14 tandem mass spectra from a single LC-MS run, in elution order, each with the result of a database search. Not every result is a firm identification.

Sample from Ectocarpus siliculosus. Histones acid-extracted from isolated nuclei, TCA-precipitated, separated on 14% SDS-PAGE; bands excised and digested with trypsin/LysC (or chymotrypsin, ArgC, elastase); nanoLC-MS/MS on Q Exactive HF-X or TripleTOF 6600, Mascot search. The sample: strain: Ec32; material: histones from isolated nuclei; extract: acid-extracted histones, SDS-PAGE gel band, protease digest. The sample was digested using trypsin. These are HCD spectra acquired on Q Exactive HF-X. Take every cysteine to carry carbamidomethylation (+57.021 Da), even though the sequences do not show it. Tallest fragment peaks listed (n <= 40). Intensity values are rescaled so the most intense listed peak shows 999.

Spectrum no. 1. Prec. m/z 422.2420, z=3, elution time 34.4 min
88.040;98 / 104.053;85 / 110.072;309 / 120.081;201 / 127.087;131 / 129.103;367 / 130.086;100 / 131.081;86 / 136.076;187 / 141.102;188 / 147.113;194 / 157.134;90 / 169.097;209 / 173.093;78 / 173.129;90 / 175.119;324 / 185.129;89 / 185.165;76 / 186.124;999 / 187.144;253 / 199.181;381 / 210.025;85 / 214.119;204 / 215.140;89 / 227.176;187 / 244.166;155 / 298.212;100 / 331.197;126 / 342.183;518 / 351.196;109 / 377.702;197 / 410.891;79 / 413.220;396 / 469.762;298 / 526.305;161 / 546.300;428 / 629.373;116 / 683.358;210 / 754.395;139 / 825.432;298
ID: NVLIAAHGNSLR 99%
PTMs: none; Molecular formula: C54H93N19O16; Calculated mass: 1263.7048 Da; Precursor error: -0.5 ppm
Fragment annotation:
a2	186.124
y6²⁺	342.183
y5	546.300
y8²⁺	413.220
int LI-CO	199.181
y1	175.119
H immonium	110.072
y9²⁺	469.762
y8	825.432
y6	683.358
b2	214.119
y7²⁺	377.702
int LI	227.176
y10²⁺	526.305
y7	754.395
int LIA	298.212
int IA-CO	157.134
int IA	185.129

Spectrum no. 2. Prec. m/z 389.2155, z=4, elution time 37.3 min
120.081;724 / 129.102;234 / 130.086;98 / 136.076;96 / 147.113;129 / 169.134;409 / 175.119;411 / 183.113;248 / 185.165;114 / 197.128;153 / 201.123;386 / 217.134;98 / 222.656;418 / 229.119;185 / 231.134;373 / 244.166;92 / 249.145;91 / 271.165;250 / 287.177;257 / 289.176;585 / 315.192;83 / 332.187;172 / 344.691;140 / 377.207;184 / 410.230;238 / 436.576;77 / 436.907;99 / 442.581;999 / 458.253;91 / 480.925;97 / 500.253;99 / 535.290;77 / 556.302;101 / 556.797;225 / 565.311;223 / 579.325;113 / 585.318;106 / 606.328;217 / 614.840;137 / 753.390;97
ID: LDPVIGRDDEIRR 99%
PTMs: none; Molecular formula: C65H112N22O22; Calculated mass: 1552.8322 Da; Precursor error: +0.5 ppm
Fragment annotation:
y11³⁺	442.581
y3²⁺	222.656
y1	175.119
int PV-CO	169.134
a2	201.123
y4²⁺	287.177
y10³⁺	410.230
y9-NH3²⁺	556.797
y9²⁺	565.311
y10-NH3²⁺	606.328
b2	229.119
y9³⁺	377.207
y11⁴⁺	332.187
int PV	197.128
y5²⁺	344.691
y10²⁺	614.840
y9-H2O²⁺	556.302
y8-NH3²⁺	500.253
y12³⁺	480.925

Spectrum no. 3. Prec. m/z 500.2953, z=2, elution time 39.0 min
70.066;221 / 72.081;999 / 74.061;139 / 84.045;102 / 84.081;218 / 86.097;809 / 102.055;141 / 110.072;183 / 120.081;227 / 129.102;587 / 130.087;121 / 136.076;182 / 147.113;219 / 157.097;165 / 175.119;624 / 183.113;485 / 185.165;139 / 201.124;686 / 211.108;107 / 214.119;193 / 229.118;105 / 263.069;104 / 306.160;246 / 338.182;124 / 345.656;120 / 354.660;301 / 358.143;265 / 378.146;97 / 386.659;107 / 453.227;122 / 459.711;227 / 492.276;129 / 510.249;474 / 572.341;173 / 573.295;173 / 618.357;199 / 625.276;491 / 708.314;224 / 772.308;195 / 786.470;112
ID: VNTISAGPLK 90%
PTMs: none; Molecular formula: C44H78N12O14; Calculated mass: 998.5760 Da; Precursor error: +0.0 ppm
Fragment annotation:
V immonium	72.081
L/I immonium	86.097
y1-H2O	129.102
P immonium	70.066
y1	147.113
K-NH3 immonium	84.081
b2	214.119
y6	572.341
T immonium	74.061
y1-NH3	130.087
y8	786.470
Likely also present: EVM(ox)DGFMR, 2+, precursor 500.71. Ions: y1 175.119, b2 229.118, y2 306.160, y3 453.227, y4 510.249, y5 625.276, y6 772.308

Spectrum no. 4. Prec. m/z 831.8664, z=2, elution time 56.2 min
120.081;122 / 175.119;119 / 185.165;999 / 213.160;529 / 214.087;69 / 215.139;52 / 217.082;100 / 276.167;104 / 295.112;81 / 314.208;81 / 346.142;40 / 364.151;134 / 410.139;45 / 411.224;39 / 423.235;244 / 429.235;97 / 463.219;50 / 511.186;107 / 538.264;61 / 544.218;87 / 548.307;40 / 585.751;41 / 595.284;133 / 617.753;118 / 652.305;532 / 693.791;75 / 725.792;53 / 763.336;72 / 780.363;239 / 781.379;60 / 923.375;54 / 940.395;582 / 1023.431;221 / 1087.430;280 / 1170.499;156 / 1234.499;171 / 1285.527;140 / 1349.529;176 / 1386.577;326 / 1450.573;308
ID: VITDFM(ox)CQGGDFTR 99%
PTMs: oxidation on M6; Molecular formula: C70H107N19O24S2; Calculated mass: 1661.7178 Da; Precursor error: +0.3 ppm
Fragment annotation:
a2	185.165
y8	940.395
y6	652.305
b2	213.160
y12-CH4SO	1386.577
y12	1450.573
y9	1087.430
y3	423.235
y7	780.363
y9-CH4SO	1023.431
y11	1349.529
y10	1234.499
y10-CH4SO	1170.499
y11-CH4SO	1285.527
int TDF	364.151
y5	595.284
F immonium	120.081
y1	175.119
y10²⁺	617.753
int TDFM(ox)	511.186
y2	276.167
int TD	217.082
b4	429.235
y9²⁺	544.218
int FM(ox)	295.112
b3	314.208
y12-CH4SO²⁺	693.791
y7-NH3	763.336
y4	538.264
y8-NH3	923.375
y12²⁺	725.792
int IT	215.139
int DFM(ox)	410.139
y10-CH4SO²⁺	585.751
int TDF-H2O	346.142
b4-H2O	411.224

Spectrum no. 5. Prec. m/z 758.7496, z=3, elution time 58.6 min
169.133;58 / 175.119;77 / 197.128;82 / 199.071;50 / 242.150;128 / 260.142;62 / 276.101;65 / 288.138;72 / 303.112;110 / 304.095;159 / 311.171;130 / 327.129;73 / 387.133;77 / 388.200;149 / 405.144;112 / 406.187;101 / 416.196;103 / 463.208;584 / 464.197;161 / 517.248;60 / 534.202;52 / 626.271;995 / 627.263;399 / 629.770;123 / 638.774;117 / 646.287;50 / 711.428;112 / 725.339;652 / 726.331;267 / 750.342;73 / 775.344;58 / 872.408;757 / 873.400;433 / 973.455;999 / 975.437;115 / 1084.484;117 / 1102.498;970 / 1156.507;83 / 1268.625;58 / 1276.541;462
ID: RANIAGKPVVTATQMLESM(ox)IK 35%; RANIAGKPVVTATQM(ox)LESMIK 25%
Fragment annotation for the first candidate:
b7	711.428
y11	1268.625

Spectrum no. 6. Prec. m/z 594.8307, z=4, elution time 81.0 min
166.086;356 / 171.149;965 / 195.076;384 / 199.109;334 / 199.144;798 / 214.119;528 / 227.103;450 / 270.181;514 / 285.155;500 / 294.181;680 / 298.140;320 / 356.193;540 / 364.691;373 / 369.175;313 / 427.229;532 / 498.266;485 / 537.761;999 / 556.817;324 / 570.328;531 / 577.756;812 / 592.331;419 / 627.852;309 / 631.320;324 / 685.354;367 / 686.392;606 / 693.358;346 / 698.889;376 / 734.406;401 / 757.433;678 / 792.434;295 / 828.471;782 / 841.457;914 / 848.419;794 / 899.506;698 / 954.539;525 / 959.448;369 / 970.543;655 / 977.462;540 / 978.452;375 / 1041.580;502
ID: VVAAPEAATVAAAAAAAAAAATAGGKPR 90%
PTMs: none; Molecular formula: C102H174N32O33; Calculated mass: 2375.2921 Da; Precursor error: +0.7 ppm
Fragment annotation:
a2	171.149
b2	199.144
y9	828.471
y10	899.506
y8	757.433
y11	970.543
y7	686.392
int AAA	214.119
b3	270.181
y12	1041.580
int AAAA	285.155
y14²⁺	592.331
y18²⁺	734.406
y17²⁺	698.889
y13²⁺	556.817
int APE	298.140
int AAPE	369.175
y15²⁺	627.852

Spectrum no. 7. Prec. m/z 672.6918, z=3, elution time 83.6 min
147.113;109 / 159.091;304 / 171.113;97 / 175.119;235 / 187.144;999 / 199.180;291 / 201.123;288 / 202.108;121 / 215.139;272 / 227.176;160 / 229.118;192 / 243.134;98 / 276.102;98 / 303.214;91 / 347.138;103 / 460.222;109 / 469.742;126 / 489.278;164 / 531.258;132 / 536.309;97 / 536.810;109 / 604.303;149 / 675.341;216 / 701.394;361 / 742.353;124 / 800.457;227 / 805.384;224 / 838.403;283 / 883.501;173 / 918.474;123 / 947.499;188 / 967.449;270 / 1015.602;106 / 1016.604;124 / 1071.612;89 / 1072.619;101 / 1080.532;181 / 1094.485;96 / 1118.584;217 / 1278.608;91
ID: M(ox)QAIAPNLTIM(ox)VGELVGAR 99%
PTMs: oxidation on M1 and oxidation on M11; Molecular formula: C86H150N24O27S2; Calculated mass: 2015.0544 Da; Precursor error: -0.4 ppm
Fragment annotation:
y7	701.394
y1	175.119
y8	800.457
y9	947.499
y9-CH4SO	883.501
b5	531.258
b7	742.353
b4	460.222
b3	347.138
b2	276.102

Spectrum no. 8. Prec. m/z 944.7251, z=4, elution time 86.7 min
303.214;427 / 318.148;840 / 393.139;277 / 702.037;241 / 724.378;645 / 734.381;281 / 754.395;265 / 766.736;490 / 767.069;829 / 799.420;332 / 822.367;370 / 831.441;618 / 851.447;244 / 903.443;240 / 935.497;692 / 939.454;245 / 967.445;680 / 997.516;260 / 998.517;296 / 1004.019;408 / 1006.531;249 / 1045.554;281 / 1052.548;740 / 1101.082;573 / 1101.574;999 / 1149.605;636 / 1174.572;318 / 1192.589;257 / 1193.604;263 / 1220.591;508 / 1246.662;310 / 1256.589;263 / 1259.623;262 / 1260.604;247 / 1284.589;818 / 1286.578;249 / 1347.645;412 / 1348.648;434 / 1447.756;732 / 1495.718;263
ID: M(ox)GLPGM(ox)GFQHPVPPPPPPPAFFPGSASLFEQLDKR 90%
PTMs: oxidation on M1 and oxidation on M6; Molecular formula: C176H259N43O46S2; Calculated mass: 3774.8691 Da; Precursor error: +0.6 ppm
Fragment annotation:
y20²⁺+i	1101.574
b3	318.148
y21³⁺+i	767.069
b12	1284.589
y19²⁺	1052.548
y13	1447.756
y7	935.497
y13²⁺	724.378
y21²⁺	1149.605
y23³⁺	831.441
y20²⁺	1101.082
b12-CH4SO	1220.591
y21³⁺	766.736
y2	303.214
y18²⁺	1004.019
y23²⁺	1246.662
y20³⁺	734.381
a12	1256.589
y19³⁺	702.037

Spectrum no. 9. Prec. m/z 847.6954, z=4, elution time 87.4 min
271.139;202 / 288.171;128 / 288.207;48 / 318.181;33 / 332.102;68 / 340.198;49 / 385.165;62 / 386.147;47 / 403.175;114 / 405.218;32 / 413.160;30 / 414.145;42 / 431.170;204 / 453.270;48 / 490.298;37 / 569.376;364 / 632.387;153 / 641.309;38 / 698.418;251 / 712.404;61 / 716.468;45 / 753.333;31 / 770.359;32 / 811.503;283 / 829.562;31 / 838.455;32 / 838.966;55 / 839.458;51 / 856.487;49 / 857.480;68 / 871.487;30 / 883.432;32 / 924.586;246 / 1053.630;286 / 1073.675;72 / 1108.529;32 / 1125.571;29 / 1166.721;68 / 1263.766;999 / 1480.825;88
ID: GFISPYFITNPEKGEVEYENPFILITNKK 60%
Fragment annotation:
y9	1073.675
y6	716.468
y4	490.298
b3	318.181
b4	405.218
y7	829.562
Likely also present: VNGCPIELLEPAILR, 2+, precursor 847.47. Ions: b3 271.139, b4 431.170, y5 569.376, b6 641.309, y6 698.418, y7 811.503, b8 883.432, y8 924.586, y9 1053.630, b10 1125.571, y10 1166.721, y11 1263.766, y13 1480.825

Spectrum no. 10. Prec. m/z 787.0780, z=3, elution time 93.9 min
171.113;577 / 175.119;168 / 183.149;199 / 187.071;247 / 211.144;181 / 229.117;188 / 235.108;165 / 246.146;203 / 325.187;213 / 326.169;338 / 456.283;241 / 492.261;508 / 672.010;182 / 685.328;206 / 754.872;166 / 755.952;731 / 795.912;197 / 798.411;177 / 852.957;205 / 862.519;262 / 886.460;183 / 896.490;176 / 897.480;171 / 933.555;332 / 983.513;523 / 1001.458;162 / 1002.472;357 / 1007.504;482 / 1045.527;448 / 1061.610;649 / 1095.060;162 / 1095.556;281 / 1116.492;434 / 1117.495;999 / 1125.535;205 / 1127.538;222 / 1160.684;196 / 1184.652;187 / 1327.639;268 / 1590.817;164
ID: AVVGEEALSLEDHLFLNFVEK 60%
Fragment annotation:
b2	171.113
y18²⁺	1045.527
y19²⁺+i	1095.556
y13²⁺	795.912
y7	896.490
y13	1590.817
y19²⁺	1095.060

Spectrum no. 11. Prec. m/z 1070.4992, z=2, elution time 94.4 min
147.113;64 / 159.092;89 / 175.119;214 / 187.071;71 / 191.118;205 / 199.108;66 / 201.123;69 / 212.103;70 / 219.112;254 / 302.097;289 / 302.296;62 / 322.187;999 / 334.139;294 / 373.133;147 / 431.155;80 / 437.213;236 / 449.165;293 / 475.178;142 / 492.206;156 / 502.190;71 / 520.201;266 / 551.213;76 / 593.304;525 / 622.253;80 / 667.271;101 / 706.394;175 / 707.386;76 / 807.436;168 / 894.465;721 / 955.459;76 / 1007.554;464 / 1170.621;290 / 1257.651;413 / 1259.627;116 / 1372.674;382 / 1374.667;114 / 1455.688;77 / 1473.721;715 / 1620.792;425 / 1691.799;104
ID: FADDAFTDSYISTIGVDFR 99%
PTMs: none; Molecular formula: C97H138N22O33; Calculated mass: 2138.9797 Da; Precursor error: +2.0 ppm
Fragment annotation:
y2	322.187
y8	894.465
y13	1473.721
y5	593.304
y9	1007.554
y14	1620.792
y11	1257.651
y12	1372.674
b3	334.139
b4	449.165
y10	1170.621
int ADD	302.097
b5	520.201
b2	219.112
y3	437.213
y1	175.119
a2	191.118
y6	706.394
y7	807.436
a5	492.206
int ADDA	373.133
b6	667.271
b4-H2O	431.155
int AD	187.071
b5-H2O	502.190
int IS	201.123

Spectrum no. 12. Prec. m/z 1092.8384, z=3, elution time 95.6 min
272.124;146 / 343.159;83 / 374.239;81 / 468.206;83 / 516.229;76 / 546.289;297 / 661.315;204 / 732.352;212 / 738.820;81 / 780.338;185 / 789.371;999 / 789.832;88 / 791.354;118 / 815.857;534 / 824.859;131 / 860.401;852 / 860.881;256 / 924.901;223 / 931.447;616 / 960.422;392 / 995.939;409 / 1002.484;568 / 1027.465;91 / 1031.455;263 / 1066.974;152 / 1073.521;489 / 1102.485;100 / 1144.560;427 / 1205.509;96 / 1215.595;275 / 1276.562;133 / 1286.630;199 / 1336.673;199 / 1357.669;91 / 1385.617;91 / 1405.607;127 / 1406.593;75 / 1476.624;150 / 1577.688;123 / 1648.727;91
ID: EGVETSSTGLDEAEATAAEAAAAAAAAAGADGDQVK 98%
PTMs: none; Molecular formula: C132H214N38O59; Calculated mass: 3275.4913 Da; Precursor error: +0.6 ppm
Fragment annotation:
y8	789.371
y9	860.401
y10	931.447
y11	1002.484
y12	1073.521
y13	1144.560
y5	546.289
y14	1215.595
y7	732.352
y6	661.315
y15	1286.630
b15	1476.624
int AEA	272.124
b13	1276.562
b14	1405.607
b16	1577.688
b12	1205.509
y16	1357.669
b17	1648.727
int DQV	343.159
y3	374.239
b5	516.229

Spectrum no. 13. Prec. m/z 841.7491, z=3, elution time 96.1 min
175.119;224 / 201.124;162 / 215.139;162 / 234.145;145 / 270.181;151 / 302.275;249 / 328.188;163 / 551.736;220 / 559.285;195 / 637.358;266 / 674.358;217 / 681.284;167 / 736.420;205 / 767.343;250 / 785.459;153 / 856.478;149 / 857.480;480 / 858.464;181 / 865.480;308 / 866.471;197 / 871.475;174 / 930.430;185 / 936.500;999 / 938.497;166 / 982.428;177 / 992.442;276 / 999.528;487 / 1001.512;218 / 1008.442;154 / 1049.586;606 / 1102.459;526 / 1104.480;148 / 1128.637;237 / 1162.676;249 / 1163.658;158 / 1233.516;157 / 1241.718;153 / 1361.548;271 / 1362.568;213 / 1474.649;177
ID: MVHNGVEYGDMQLIAEVYDVLK 90%
PTMs: none; Molecular formula: C112H175N27O35S2; Calculated mass: 2522.2185 Da; Precursor error: +2.7 ppm
Fragment annotation:
y8	936.500
y9	1049.586
b10	1102.459
y7	865.480
b12	1361.548
y5	637.358
b7	767.343
y10	1162.676
b10²⁺	551.736
y6	736.420
b8	930.430
b13	1474.649
b12²⁺	681.284
int DVL	328.188
b11	1233.516

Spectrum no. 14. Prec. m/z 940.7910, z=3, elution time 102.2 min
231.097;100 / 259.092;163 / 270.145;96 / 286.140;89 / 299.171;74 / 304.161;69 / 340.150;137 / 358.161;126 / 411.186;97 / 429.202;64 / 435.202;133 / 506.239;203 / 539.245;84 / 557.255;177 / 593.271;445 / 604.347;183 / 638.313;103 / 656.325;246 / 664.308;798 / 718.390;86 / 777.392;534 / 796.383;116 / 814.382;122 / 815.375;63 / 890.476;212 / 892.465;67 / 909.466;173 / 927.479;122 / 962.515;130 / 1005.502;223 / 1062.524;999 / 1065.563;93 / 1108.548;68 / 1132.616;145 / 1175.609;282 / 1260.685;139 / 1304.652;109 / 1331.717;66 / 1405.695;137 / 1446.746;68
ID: EEVAQVGTISANSETEIGDLIASAMER 99%
PTMs: none; Molecular formula: C116H194N32O47S; Calculated mass: 2819.3495 Da; Precursor error: +0.6 ppm
Fragment annotation:
y10	1062.524
y6	664.308
y7	777.392
y5	593.271
y11	1175.609
b6	656.325
y9	1005.502
y8	890.476
y4	506.239
b5	557.255
b9-H2O	909.466
b2	259.092
b3-H2O	340.150
y13	1405.695
y3	435.202
b3	358.161
b9	927.479
b8-H2O	796.383
y12	1304.652
b6-H2O	638.313
a2	231.097
b4-H2O	411.186
int IGD	286.140
b5-H2O	539.245
int VAQ	299.171
y2	304.161
b4	429.202